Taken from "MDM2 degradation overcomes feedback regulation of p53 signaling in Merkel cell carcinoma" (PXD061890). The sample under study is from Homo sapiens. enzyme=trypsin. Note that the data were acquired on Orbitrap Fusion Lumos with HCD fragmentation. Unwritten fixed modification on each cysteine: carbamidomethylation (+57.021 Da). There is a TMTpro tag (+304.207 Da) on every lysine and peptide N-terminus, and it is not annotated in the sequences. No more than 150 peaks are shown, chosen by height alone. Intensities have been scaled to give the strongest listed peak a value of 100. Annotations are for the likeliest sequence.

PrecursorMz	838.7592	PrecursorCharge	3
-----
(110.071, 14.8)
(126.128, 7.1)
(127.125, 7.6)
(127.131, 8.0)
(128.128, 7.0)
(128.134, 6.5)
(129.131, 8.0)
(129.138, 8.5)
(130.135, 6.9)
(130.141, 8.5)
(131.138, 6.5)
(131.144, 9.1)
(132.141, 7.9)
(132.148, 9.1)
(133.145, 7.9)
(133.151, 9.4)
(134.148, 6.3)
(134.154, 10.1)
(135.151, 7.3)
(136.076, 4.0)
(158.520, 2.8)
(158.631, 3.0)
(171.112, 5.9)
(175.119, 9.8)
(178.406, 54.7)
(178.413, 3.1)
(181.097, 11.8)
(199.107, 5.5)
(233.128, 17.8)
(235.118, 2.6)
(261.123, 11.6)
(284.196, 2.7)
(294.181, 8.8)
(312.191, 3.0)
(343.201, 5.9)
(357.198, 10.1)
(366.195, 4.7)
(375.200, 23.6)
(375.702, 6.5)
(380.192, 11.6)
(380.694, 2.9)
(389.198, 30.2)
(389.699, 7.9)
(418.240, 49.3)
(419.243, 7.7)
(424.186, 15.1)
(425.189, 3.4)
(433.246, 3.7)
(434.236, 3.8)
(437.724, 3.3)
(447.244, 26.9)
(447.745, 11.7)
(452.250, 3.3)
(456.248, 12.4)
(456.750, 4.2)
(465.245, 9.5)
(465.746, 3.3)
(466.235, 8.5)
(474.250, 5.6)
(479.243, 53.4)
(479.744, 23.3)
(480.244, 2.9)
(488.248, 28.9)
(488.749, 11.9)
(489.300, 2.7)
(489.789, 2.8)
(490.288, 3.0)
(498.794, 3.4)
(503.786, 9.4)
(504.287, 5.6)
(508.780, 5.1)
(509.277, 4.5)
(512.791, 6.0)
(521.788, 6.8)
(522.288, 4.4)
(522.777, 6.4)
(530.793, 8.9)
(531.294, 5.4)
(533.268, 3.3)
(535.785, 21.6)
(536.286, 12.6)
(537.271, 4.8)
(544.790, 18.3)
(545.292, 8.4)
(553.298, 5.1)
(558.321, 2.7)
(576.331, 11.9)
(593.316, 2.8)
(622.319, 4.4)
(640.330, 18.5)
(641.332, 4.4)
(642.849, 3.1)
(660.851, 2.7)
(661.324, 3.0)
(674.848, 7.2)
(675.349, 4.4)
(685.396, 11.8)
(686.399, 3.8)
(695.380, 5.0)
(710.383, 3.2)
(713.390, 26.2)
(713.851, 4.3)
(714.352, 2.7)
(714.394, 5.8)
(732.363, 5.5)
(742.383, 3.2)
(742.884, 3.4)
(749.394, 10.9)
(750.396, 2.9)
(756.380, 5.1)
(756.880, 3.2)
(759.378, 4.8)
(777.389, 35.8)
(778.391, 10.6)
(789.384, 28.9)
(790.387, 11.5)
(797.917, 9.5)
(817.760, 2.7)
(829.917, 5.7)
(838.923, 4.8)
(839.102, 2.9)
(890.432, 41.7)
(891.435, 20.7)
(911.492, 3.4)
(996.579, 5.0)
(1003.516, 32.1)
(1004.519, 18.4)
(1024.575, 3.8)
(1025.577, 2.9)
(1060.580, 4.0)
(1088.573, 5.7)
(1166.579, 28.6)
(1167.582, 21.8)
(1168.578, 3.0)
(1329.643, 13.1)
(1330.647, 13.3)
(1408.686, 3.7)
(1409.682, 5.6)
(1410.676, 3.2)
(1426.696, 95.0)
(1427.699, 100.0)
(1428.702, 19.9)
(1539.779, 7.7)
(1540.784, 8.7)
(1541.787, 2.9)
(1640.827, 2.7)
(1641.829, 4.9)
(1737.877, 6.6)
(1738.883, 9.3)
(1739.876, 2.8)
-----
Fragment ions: 175.12 y1, 418.24 y4, 533.27 y5, 661.32 y6, 732.36 y7, 789.38 y8, 890.43 y9, 1003.52 y10, 1166.58 y11, 1329.64 y12, 1426.70 y13, 713.85 y13^2+, 1539.78 y14, 1640.83 y15, 1737.88 y16, 452.25 b1, 553.30 b2, 640.33 b3, 777.39 b4, 389.20 b4^2+, 437.72 b5^2+, 488.25 b6^2+, 1088.57 b7, 544.79 b7^2+, 593.32 b8^2+, 674.85 b9^2+, 756.38 b10^2+, 1408.69 y13-H2O, 489.30 b2-CH4SO, 576.33 b3-CH4SO, 622.32 b3-H2O, 713.39 b4-CH4SO, 759.38 b4-H2O, 380.19 b4-H2O^2+, 911.49 b6-CH4SO, 479.24 b6-H2O^2+, 1024.58 b7-CH4SO, 535.79 b7-H2O^2+, 749.39 a4, 1060.58 a7, 171.11 int. PT-CO, 181.10 int. PT-H2O, 199.11 int. PT, 233.13 int. PY-CO, 235.12 int. HP, 261.12 int. PY, 294.18 int. PTL-H2O, 312.19 int. PTL, 424.19 int. PYY, 537.27 int. LPYY, 110.07 immonium H, 136.08 immonium Y, 126.13 tag reporter, 127.13 tag reporter, 127.13 tag reporter, 128.13 tag reporter, 128.13 tag reporter, 129.13 tag reporter, 129.14 tag reporter, 130.14 tag reporter, 130.14 tag reporter, 131.14 tag reporter, 131.14 tag reporter, 132.14 tag reporter, 132.15 tag reporter, 133.15 tag reporter, 133.15 tag reporter, 134.15 tag reporter, 134.15 tag reporter, 135.15 tag reporter, 380.69 b4-H2O^2+ 13C, 389.70 b4^2+ 13C, 419.24 y4 13C, 425.19 int. PYY 13C, 479.74 b6-H2O^2+ 13C, 480.24 b6-H2O^2+ 13C2, 488.75 b6^2+ 13C, 536.29 b7-H2O^2+ 13C, 545.29 b7^2+ 13C, 641.33 b3 13C, 675.35 b9^2+ 13C, 714.35 y13^2+ 13C, 714.39 b4-CH4SO 13C, 750.40 a4 13C, 756.88 b10^2+ 13C, 778.39 b4 13C, 790.39 y8 13C, 891.44 y9 13C, 1004.52 y10 13C, 1025.58 b7-CH4SO 13C, 1167.58 y11 13C, 1168.58 y11 13C2, 1330.65 y12 13C, 1409.68 y13-H2O 13C, 1410.68 y13-H2O 13C2, 1427.70 y13 13C, 1428.70 y13 13C2, 1540.78 y14 13C, 1541.79 y14 13C2, 1641.83 y15 13C, 1738.88 y16 13C, 1739.88 y16 13C2
What it could be:
- M(+15.99)TSHPTLPYYLTGAQDGSVR, probability 0.99
Modified residues: oxidation on M1
Chemical formula: C104[13C]7H173N27[15N]2O35S
Calculated mass: 2513.2545 Da
Precursor mass error: +0.5 ppm
Explained intensity: 78%
Source protein: DmX-like protein 1 (DMXL1, Q9Y485)
Residues: 2750-2769